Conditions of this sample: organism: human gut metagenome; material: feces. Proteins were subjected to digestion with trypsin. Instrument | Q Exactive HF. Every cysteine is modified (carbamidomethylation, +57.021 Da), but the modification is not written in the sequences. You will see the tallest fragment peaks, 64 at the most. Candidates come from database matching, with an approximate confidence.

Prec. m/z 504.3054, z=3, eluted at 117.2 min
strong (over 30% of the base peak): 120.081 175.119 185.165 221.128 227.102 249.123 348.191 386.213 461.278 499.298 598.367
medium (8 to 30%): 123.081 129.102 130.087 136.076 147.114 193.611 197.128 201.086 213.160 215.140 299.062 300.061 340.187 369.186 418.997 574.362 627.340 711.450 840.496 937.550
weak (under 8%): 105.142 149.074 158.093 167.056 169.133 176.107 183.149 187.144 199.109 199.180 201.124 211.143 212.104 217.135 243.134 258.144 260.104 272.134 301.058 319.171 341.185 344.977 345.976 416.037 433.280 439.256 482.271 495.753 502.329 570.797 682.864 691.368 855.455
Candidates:
1) TFVIIPELVLPNR (almost certain)
Molecular formula: C72H119N17O18; Theoretical neutral mass: 1509.8919 Da; Intensity explained: 75%; Observed mass: 1509.894 Da; Order not fixed by the main ion series: T1-F2, P11-N12
Assigned peaks: 120.081 = imm. F | 158.093 = y1-NH3 | 175.119 = y1 | 183.149 = int(IP-CO) | 185.165 = int(VI-CO) | 193.611 = y3++ | 199.109 = int(PE-CO) | 211.143 = int(IP) | 212.104 = int(PN) | 213.160 = int(VI) | 215.140 = int(EL-CO) | 221.128 = a2 | 227.102 = int(PE) | 243.134 = int(EL) | 249.123 = b2 | 272.134 = y2-NH3 | 340.187 = int(IPE) | 348.191 = b3 | 369.186 = y3-NH3 | 386.213 = y3 | 433.280 = a4 | 439.256 = int(PELV) | 461.278 = b4 | 482.271 = y4-NH3 | 499.298 = y4 | 574.362 = b5 | 598.367 = y5 | 711.450 = y6 | 840.496 = y7 | 937.550 = y8